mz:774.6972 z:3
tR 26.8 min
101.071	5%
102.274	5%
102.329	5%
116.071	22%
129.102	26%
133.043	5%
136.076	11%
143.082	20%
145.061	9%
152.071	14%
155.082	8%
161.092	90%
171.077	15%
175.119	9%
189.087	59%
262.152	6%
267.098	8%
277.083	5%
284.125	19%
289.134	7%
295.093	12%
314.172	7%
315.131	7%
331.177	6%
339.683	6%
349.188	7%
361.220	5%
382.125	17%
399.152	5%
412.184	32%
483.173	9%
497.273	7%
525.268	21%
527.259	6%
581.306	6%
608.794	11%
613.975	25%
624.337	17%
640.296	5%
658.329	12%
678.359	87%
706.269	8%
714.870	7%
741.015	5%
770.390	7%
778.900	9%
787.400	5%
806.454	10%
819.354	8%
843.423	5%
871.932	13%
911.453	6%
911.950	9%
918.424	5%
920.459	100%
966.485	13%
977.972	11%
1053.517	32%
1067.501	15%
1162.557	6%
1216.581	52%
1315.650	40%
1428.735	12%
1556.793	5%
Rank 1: none found
Observed mass: 2321.070 Da

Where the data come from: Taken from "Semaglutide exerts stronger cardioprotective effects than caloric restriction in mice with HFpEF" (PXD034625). The analysed material came from Mus musculus. Sample conditions: material: blood plasma. Proteolytic enzyme: trypsin. How were the ions fragmented? By HCD.